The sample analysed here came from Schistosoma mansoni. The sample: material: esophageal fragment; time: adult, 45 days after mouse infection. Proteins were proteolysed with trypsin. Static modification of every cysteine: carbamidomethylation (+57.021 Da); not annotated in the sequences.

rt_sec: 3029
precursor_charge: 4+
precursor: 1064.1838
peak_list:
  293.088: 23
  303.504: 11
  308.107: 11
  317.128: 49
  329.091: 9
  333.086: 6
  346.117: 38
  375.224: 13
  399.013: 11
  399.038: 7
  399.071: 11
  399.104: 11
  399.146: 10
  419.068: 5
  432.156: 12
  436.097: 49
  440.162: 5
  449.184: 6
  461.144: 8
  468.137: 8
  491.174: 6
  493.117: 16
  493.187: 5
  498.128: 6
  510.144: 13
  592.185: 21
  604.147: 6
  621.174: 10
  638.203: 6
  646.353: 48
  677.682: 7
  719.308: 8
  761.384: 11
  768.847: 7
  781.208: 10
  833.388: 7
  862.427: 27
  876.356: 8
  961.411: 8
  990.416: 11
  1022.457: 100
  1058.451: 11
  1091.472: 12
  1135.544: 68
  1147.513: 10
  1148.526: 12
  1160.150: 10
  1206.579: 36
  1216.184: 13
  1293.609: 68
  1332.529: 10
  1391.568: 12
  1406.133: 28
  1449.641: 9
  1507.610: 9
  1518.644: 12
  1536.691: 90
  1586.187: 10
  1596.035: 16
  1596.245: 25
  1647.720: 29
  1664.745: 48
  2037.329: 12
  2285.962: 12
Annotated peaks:
| m/z | ion |
|---|---|
| 308.11 | int(CF) |
| 317.13 | b3 |
| 333.09 | int(DCG) |
| 346.12 | int(CGQ) |
| 375.22 | y3 |
| 432.16 | b4 |
| 436.10 | int(CDC) |
| 461.14 | int(DCGQ) |
| 468.14 | int(CFC) |
| 493.12 | int(CDCG) |
| 493.19 | int(GQCF) |
| 592.19 | b5 |
| 646.35 | y5 |
| 761.38 | y6 |
| 768.85 | y14 2+ |
| 862.43 | y7 |
| 1022.46 | y8 |
| 1135.54 | y9 |
| 1147.51 | y20 2+ |
| 1206.58 | y10 |
| 1293.61 | y11 |
| 1536.69 | y14 |
| 1647.72 | y15-NH3 |
| 1664.75 | y15 |
Proposed sequence: GVCDCGQCFCNSGYTGHLCNEIQGGESALCTDRDVEK (highly likely)
Modified residues: only the fixed ones | Molecular formula: C168H261N53O65S6 | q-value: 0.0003 | Order taken from the database: G1-C3, G6-H17, L18-I22, G24-E26, R33-D34, V35-K37